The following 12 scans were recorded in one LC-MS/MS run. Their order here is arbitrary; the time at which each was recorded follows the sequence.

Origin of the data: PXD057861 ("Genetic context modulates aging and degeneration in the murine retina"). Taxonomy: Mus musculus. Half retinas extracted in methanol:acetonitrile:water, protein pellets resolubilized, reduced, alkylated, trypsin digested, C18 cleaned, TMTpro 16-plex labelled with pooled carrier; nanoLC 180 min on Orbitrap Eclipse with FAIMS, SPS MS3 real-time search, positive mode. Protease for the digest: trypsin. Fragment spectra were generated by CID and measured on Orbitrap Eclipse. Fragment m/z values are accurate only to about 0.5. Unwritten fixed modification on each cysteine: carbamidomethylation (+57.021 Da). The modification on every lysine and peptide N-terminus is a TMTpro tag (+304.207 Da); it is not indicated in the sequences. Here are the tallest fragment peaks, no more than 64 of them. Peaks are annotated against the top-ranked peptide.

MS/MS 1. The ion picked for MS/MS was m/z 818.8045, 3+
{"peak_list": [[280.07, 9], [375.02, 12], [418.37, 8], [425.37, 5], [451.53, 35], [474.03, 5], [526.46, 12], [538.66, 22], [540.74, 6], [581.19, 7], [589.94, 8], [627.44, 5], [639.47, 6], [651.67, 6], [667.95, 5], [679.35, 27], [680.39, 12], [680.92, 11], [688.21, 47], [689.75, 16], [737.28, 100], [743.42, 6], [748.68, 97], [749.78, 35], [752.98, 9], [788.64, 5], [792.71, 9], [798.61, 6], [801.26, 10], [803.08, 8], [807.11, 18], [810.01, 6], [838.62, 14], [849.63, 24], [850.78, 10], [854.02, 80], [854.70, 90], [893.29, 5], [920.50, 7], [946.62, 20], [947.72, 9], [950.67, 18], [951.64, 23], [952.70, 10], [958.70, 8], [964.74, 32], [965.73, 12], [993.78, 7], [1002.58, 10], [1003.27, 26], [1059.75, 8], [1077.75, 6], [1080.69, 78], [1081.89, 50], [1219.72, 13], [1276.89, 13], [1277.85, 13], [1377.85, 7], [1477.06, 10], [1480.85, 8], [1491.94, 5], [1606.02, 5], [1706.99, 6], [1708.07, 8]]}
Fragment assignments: {"y1": 451.53, "y2": 538.66, "y3": 651.67, "y4": 748.68, "y4++": 375.02, "y5": 849.63, "y5++": 425.37, "y6": 964.74, "y7": 1077.75, "y9": 1277.85, "y10++": 688.21, "b5": 838.62, "b6": 951.64, "b7": 1080.69, "b9": 1276.89, "b10": 1377.85, "b10++": 689.75, "b12": 1606.02, "b13": 1706.99, "b13++": 854.02, "y6-H2O": 946.62, "y7-H2O": 1059.75, "y10-H2O++": 679.35, "b11-H2O++": 737.28, "y4 iso1": 749.78, "y5 iso1": 850.78, "y6-H2O iso1": 947.72, "b6 iso1": 952.70, "y6 iso1": 965.73, "b7 iso1": 1081.89, "b13 iso1": 1708.07}
Sequence: FASDLIEPVTLDTPLSK
Probability correct: 99%
Elution time: 125.8 minutes

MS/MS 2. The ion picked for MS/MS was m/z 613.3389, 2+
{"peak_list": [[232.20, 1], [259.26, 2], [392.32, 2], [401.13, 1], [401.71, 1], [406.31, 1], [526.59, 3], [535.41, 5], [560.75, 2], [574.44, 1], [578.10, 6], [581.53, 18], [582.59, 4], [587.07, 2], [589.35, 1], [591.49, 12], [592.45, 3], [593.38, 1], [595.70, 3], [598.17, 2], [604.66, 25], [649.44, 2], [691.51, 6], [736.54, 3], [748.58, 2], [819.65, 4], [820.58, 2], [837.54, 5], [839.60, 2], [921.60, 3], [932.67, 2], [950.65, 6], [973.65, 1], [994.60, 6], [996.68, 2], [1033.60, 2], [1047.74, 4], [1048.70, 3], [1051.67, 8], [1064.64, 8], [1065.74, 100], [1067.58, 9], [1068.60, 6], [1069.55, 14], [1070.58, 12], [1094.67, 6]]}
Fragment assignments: {"y6": 691.51, "b1": 406.31, "b2": 535.41, "b3": 649.44, "b4": 736.54, "b5": 837.54, "b6": 950.65, "b7": 1051.67, "b5-H2O": 819.65, "b7-H2O": 1033.60, "parent-H2O++": 604.66}
Sequence: TENSTLTR
Probability correct: 99%
Elution time: 30.8 minutes

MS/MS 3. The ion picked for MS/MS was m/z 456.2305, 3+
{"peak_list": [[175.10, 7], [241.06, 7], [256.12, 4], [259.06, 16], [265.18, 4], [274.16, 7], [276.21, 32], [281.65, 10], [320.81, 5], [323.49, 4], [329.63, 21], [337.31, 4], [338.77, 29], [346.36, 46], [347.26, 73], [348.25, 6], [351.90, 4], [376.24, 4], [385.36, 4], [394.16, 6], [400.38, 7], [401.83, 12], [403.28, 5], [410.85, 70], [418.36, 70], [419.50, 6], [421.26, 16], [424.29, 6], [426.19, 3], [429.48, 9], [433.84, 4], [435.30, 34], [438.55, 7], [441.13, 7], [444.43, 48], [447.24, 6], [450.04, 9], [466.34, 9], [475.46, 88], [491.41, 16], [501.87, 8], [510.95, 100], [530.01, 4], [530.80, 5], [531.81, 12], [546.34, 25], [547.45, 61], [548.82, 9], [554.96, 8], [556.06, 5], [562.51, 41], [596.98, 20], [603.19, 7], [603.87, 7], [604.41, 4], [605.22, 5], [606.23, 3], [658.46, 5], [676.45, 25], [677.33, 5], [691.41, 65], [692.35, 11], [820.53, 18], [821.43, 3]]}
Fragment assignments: {"y1": 175.10, "y2": 276.21, "y3": 347.26, "y4": 418.36, "y5": 547.45, "y6": 676.45, "y6++": 338.77, "y7++": 403.28, "b1": 376.24, "b2": 491.41, "b3": 562.51, "b4": 691.41, "b5": 820.53, "b5++": 410.85, "b6++": 475.46, "b7++": 510.95, "b8++": 546.34, "b9++": 596.98, "y4-H2O": 400.38, "b5-H2O++": 401.83, "b6-H2O++": 466.34, "y4 iso1": 419.50, "y6 iso1": 677.33, "b4 iso1": 692.35, "b5 iso1": 821.43}
Sequence: ADAEEEAATR
Probability correct: 99%
Elution time: 31.8 minutes

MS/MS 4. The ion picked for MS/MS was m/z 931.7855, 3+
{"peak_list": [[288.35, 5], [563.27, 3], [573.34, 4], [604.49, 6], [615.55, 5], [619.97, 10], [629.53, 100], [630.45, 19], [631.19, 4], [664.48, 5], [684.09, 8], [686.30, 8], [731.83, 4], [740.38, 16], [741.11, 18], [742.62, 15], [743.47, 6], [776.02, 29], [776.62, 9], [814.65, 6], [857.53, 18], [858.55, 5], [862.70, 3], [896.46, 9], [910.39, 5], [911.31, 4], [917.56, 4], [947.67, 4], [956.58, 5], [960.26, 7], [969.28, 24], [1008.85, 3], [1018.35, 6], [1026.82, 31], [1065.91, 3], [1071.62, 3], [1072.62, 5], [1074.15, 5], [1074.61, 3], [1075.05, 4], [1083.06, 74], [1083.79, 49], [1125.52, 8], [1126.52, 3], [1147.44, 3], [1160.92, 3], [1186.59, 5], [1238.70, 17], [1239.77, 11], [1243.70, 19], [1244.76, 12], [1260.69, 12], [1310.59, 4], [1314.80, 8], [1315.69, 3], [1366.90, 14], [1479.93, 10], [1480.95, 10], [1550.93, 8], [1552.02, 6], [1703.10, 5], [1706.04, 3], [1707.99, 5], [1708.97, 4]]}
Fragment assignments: {"y2": 288.35, "y5": 629.53, "y6": 742.62, "y7": 857.53, "y8": 956.58, "y10": 1186.59, "y11": 1243.70, "y12": 1314.80, "b5": 896.46, "b7": 1125.52, "b8": 1238.70, "b8++": 619.97, "b9": 1366.90, "b9++": 684.09, "b10": 1479.93, "b11": 1550.93, "b11++": 776.02, "b15++": 969.28, "b16++": 1026.82, "b17++": 1083.06, "b15-H2O++": 960.26, "b17-H2O++": 1074.15, "y5 iso1": 630.45, "y6 iso1": 743.47, "y7 iso1": 858.55, "b7 iso1": 1126.52, "b8 iso1": 1239.77, "y11 iso1": 1244.76, "y12 iso1": 1315.69, "b10 iso1": 1480.95, "b11 iso1": 1552.02}
Sequence: SEMDETQIQLAGDDVDLPEDLR
Probability correct: 99%
Elution time: 106.8 minutes

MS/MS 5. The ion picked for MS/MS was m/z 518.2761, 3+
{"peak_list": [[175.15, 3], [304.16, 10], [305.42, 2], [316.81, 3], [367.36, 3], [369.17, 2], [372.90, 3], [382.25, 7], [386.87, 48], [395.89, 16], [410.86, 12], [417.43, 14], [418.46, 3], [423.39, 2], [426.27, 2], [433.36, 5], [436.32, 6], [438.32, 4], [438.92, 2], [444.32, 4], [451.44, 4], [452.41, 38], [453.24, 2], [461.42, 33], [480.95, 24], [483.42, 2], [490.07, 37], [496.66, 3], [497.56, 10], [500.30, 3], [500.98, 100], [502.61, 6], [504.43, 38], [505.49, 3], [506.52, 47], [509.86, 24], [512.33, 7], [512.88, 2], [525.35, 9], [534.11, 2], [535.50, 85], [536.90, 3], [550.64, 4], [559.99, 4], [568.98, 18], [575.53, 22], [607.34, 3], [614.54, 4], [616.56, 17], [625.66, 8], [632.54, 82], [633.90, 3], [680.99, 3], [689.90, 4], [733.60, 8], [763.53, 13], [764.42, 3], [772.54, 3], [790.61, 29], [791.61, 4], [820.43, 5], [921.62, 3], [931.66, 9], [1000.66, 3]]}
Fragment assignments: {"y2": 304.16, "y3": 417.43, "y4": 504.43, "y5": 575.53, "y7": 763.53, "y7++": 382.25, "y8++": 410.86, "y10++": 509.86, "b1": 436.32, "b2": 535.50, "b4": 733.60, "b5": 790.61, "b5++": 395.89, "b7++": 490.07, "b8++": 525.35, "b9++": 568.98, "b10++": 625.66, "y10-H2O": 1000.66, "y10-H2O++": 500.98, "b5-H2O": 772.54, "b7-H2O++": 480.95, "b10-H2O++": 616.56, "b11-H2O++": 680.99, "b6-H2O++ or y9-H2O++": 452.41, "y9++ or b6++": 461.42, "y6 or b3": 632.54, "y3 iso1": 418.46, "y4 iso1": 505.49, "y7 iso1": 764.42, "b5 iso1": 791.61}
Sequence: MVPTGMGASLER
Probability correct: 99%
Elution time: 75.2 minutes

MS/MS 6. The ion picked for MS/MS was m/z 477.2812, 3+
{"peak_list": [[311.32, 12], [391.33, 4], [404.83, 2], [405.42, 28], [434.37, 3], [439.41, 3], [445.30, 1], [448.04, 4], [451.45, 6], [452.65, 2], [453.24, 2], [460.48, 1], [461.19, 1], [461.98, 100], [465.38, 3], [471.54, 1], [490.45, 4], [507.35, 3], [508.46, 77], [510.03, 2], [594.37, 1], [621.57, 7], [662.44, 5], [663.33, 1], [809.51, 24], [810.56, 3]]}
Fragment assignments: {"y1": 451.45, "y2": 508.46, "y3": 621.57, "y3++": 311.32, "b4": 662.44, "b5": 809.51, "b5++": 405.42, "b6++": 461.98, "y1-NH3": 434.37, "a2": 391.33, "y1 iso1": 452.65, "b4 iso1": 663.33, "b5 iso1": 810.56}
Sequence: GGENFIGK
Probability correct: 98%
Elution time: 64.3 minutes

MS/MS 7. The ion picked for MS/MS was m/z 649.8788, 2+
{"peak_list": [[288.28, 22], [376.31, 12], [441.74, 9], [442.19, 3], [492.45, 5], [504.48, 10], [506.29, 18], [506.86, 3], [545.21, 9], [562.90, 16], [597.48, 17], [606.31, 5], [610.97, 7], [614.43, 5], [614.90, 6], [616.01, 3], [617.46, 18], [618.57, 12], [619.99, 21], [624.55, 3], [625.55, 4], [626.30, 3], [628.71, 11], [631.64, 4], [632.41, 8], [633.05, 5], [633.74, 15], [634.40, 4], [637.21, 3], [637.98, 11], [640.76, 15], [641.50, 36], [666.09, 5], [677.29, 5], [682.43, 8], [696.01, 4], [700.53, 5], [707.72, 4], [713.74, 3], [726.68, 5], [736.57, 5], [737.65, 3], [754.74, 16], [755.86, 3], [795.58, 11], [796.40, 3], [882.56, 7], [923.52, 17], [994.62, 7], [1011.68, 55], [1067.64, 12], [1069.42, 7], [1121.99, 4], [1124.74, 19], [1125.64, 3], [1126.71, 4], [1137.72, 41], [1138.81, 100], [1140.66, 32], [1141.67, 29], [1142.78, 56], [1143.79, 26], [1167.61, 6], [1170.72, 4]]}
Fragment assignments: {"y2": 288.28, "y5": 682.43, "y6": 795.58, "y7": 923.52, "b1": 376.31, "b2": 504.48, "b3": 617.46, "b5": 882.56, "b6": 1011.68, "b7": 1124.74, "b7++": 562.90, "b4-H2O": 736.57, "b6-NH3": 994.62, "parent-H2O++": 640.76, "y6 iso1": 796.40, "b7 iso1": 1125.64}
Sequence: AQLHQELR
Probability correct: 99%
Elution time: 33.0 minutes

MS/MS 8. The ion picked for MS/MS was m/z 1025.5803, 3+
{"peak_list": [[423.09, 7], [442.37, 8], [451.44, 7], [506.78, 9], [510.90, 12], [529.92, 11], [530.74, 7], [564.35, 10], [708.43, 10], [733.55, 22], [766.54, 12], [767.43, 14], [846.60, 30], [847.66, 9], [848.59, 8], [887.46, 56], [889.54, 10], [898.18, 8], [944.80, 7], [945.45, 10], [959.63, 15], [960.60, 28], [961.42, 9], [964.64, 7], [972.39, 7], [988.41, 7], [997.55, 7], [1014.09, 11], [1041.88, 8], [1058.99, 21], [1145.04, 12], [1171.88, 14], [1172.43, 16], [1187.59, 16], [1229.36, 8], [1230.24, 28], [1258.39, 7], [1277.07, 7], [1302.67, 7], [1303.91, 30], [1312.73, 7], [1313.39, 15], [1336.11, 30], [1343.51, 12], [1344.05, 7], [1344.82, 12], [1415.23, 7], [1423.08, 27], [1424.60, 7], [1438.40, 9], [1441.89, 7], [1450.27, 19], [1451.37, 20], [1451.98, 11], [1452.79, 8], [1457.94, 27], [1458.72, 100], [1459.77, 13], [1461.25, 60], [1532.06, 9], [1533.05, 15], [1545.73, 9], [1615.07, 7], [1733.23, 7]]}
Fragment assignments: {"y1": 451.44, "y3++": 506.78, "y4++": 564.35, "y6": 1344.05, "y8": 1532.06, "y8++": 766.54, "y10++": 887.46, "y11++": 944.80, "y15++": 1171.88, "y16++": 1229.36, "b4": 733.55, "b5": 846.60, "b6": 959.63, "b7++": 529.92, "b8": 1187.59, "b9": 1302.67, "b10++": 708.43, "b18++": 1312.73, "b18-H2O++": 1303.91, "b5 iso1": 847.66}
Sequence: TVLDLIVEDLQSTSEDKEK
Probability correct: 99%
Elution time: 138.5 minutes

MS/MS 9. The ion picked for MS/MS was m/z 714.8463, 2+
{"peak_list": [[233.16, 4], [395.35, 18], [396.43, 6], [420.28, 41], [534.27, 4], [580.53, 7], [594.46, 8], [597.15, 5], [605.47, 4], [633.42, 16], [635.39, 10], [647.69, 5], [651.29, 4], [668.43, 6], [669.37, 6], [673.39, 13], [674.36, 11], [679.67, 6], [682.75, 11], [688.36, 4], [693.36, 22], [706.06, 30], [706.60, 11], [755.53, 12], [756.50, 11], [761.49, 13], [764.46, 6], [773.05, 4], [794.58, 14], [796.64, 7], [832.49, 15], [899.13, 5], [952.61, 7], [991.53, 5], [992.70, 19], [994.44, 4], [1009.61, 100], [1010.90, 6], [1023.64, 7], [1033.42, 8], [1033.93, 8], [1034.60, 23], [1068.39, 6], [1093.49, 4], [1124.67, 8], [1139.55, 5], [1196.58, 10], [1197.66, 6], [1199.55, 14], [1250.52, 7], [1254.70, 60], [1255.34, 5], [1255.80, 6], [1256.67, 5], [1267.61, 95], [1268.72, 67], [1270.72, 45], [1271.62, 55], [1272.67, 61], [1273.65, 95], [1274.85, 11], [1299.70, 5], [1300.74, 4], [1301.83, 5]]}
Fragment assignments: {"y5": 668.43, "y8": 952.61, "y9": 1009.61, "b1": 420.28, "b3": 534.27, "b4": 633.42, "b5": 761.49, "b6": 832.49, "b8": 1139.55, "b9": 1254.70, "y5-NH3": 651.29, "y9-H2O": 991.53, "a4": 605.47, "parent-H2O++": 706.06}
Sequence: DGGVQACFDR
Probability correct: 99%
Elution time: 50.8 minutes

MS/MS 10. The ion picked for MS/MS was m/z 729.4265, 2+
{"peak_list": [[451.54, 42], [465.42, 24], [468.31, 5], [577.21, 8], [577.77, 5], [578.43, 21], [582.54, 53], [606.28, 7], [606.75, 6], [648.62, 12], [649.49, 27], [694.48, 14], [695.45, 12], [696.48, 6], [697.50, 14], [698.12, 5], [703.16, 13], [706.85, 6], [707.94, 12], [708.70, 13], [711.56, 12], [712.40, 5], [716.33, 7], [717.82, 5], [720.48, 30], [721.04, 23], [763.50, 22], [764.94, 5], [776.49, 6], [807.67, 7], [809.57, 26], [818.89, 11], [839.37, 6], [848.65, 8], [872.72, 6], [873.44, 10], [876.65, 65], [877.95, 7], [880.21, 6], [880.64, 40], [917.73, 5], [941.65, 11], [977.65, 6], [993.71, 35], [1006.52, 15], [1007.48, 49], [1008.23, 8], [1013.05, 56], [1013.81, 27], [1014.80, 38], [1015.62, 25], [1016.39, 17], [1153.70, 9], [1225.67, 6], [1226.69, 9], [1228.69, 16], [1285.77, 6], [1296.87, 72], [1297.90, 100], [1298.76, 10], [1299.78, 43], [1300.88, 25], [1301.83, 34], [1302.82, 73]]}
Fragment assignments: {"y1": 451.54, "y2": 582.54, "y4": 809.57, "y5": 880.64, "y6": 993.71, "b1": 465.42, "b2": 578.43, "b3": 649.49, "b4": 763.50, "b5": 876.65, "a5": 848.65, "parent-H2O++": 720.48}
Sequence: CIANIMK
Probability correct: 99%
Elution time: 77.3 minutes

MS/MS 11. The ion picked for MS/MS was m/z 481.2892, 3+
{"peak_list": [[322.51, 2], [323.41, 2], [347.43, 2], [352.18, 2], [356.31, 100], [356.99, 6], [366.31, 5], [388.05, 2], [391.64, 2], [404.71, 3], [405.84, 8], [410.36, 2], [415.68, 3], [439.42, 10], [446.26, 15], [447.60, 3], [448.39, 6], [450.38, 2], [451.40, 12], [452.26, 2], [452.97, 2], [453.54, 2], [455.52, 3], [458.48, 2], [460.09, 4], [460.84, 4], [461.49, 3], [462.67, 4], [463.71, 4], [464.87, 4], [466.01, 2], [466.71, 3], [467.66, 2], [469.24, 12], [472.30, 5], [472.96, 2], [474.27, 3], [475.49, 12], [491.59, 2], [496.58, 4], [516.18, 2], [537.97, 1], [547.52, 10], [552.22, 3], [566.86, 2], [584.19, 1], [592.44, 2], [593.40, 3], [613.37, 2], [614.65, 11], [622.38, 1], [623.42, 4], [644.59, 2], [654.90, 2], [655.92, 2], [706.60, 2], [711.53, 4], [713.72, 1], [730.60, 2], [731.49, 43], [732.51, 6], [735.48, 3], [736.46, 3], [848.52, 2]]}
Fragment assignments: {"y1": 451.40, "y2": 614.65, "y3": 711.53, "y3++": 356.31, "y5++": 448.39, "b2": 547.52, "b4": 731.49, "b4++": 366.31, "y5-H2O++": 439.42, "b5-H2O++": 405.84, "parent-H2O+++": 475.49, "y1 iso1": 452.26, "b4 iso1": 732.51}
Sequence: IEPSPYK
Probability correct: 90%
Elution time: 62.6 minutes

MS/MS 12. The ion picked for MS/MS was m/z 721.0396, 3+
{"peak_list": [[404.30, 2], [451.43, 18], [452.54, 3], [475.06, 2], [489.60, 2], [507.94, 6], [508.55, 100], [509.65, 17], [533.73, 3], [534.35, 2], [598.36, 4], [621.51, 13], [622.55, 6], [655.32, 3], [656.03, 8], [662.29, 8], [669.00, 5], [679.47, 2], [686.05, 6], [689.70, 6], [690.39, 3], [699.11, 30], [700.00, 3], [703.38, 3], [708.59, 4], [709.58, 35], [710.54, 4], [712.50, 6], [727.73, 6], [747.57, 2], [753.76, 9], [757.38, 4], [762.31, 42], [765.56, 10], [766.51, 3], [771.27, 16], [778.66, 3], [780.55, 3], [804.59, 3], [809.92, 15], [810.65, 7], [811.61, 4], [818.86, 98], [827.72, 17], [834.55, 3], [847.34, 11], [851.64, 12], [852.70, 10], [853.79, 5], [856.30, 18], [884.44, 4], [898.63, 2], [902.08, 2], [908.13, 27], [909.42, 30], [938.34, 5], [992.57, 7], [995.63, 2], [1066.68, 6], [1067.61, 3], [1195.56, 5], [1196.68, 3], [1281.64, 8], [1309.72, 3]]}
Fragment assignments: {"y1": 451.43, "y2": 508.55, "y3": 621.51, "y4": 708.59, "y5": 765.56, "b1": 404.30, "b3": 679.47, "b4": 780.55, "b5": 851.64, "b7": 995.63, "b8": 1066.68, "b9": 1195.56, "b9++": 598.36, "b10": 1309.72, "b11++": 699.11, "b13++": 771.27, "b14++": 827.72, "b15++": 856.30, "y5-H2O": 747.57, "b14-H2O++": 818.86, "b15-H2O++": 847.34, "b13-H2O++ or b4-H2O": 762.31, "y1 iso1": 452.54, "y2 iso1": 509.65, "y3 iso1": 622.55, "y5 iso1": 766.51, "b8 iso1": 1067.61, "b9 iso1": 1196.68}
Sequence: VDCTASGAENSGSLGK
Probability correct: 99%
Elution time: 57.2 minutes